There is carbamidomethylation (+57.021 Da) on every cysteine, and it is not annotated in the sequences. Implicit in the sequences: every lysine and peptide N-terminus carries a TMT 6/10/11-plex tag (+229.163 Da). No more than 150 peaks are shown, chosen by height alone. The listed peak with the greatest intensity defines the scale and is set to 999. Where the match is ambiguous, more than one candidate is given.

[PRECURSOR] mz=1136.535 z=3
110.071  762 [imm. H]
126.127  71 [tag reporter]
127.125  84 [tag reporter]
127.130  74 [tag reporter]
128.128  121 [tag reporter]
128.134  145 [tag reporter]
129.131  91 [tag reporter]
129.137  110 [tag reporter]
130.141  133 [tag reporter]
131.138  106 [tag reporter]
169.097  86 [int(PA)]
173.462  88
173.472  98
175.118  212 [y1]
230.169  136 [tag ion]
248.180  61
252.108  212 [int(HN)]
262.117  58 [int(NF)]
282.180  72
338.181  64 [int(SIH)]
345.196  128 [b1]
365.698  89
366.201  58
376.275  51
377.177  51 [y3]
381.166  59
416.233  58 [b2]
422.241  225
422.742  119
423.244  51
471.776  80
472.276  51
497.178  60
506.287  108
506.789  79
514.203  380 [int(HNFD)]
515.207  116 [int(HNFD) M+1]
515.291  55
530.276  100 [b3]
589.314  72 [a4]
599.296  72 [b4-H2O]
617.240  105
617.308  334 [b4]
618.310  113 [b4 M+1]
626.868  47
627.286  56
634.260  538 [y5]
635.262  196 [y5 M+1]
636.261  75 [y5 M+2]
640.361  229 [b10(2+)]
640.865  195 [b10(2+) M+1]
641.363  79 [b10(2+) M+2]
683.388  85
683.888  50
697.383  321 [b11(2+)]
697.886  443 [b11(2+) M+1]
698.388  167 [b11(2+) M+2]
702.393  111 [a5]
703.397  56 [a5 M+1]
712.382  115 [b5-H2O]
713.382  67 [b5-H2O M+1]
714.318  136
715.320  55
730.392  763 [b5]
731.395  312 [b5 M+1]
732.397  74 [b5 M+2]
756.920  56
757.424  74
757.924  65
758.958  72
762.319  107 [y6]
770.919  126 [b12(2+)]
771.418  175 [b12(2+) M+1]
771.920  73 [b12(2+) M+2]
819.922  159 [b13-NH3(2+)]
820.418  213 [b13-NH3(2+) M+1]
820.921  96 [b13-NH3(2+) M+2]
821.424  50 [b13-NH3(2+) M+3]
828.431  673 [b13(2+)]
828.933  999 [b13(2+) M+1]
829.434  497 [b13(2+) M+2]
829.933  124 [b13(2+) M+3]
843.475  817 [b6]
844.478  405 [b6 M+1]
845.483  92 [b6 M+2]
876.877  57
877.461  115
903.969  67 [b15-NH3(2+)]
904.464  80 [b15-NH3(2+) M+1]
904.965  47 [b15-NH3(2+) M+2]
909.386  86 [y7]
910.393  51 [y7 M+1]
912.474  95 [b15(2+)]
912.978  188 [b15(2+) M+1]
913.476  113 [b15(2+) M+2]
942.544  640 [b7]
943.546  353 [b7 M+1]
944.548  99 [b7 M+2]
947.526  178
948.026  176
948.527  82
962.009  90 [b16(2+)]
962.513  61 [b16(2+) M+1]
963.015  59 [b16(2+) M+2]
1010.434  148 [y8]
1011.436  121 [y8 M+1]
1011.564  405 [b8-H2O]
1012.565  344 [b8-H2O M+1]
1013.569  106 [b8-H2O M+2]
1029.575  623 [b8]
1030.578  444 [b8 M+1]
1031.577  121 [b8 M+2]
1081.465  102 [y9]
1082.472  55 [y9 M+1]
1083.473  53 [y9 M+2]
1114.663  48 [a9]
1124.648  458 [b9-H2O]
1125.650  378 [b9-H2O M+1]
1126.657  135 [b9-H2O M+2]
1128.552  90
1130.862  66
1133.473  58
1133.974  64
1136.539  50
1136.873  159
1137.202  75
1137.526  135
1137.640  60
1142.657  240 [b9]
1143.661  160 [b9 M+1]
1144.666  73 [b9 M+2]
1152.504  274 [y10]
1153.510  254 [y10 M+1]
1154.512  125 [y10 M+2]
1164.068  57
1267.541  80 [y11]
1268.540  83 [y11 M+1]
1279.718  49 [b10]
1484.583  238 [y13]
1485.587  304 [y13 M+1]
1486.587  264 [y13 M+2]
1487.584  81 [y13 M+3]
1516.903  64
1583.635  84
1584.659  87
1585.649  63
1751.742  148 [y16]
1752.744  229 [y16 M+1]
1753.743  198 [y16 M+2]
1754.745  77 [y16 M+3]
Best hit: DANSILVSIHNFDPAVGCDAATFQPCSDR as its M+1 isotope [90%]
Modified residues: only the fixed ones
Chemical formula: C142[13C]4H225N40[15N]O49S2
Intensity explained: 84%
Cleavages seen: 24 of 28
Protein match: Glucoamylase (CTHT_0002240, G0RZA2)
Location: 316-344
Precursor neutral mass: 3406.583 Da (M+1 peak)
Order not fixed by the main ion series: P14-A15, G17-C18, P25-C26, S27-D28

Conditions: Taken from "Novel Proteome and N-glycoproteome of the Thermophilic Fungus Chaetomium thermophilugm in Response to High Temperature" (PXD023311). Species: Thermochaetoides thermophila. Sample details: strain: CGMCC 3.17990; material: mycelium; medium: CCM medium; time: 3 days growth; temperature: 30, 50 and 55 °C mixed in one TMT set; fraction: 10. Proteins were proteolysed with trypsin. Data were collected with HCD fragmentation on Q Exactive Plus.